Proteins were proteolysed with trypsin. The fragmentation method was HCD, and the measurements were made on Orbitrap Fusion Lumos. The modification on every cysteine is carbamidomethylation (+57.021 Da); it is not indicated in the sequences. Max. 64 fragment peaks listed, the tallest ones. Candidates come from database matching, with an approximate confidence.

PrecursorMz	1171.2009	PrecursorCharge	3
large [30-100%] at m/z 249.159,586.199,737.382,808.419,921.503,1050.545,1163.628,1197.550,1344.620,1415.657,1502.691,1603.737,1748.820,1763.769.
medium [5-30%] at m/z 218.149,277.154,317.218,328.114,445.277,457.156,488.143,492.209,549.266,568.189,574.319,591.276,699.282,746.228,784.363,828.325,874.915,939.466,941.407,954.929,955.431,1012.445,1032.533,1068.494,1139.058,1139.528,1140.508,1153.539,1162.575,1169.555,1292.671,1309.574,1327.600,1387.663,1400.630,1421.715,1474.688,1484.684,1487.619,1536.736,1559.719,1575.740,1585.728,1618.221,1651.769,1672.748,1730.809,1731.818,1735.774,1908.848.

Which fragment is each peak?
y15	1748.820
y9	1050.545
y7	808.419
b12	1415.657
y6	737.382
y8	921.503
y10	1163.628
b15	1763.769
internal PDDEE	586.199
b14	1603.737
b10	1197.550
a2	249.159
b11	1344.620
b13	1502.691
y5	574.319
y11	1292.671
internal PDDE	457.156
y12	1421.715
a14	1575.740
internal PDD	328.114
a12	1387.663
b2	277.154
a15	1735.774
y15 2+	874.915
y4	445.277
internal PDDEEI	699.282
y2	218.149
y13	1536.736
b14-H2O	1585.728
y16 2+ iso1	955.431
y3	317.218
y14	1651.769
b5	549.266
y28 2+	1618.221
internal CPDD	488.143
b13-H2O	1484.684
y16 2+	954.929
y15-H2O iso1	1731.818
y16	1908.848
b8	939.466
a13	1474.688
b11-NH3	1327.600
a10	1169.555
y9-H2O	1032.533
y24 2+	1400.630
y15-H2O	1730.809
internal AYEQ	492.209

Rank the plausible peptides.
YLSNAYAREEFASTCPDDEEIELAYEQVAK [99%]

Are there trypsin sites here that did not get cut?
It contains 1, located after R8.

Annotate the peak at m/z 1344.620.
The ion b11 gives the peak at m/z 1344.620; it corresponds to the first 11 residues (YLSNAYAREEF), charge 1+.

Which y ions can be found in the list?
y2, y3, y4, y5, y6, y7, y8, y9, y10, y11, y12, y13, y14, y15, y16, y24 and y28.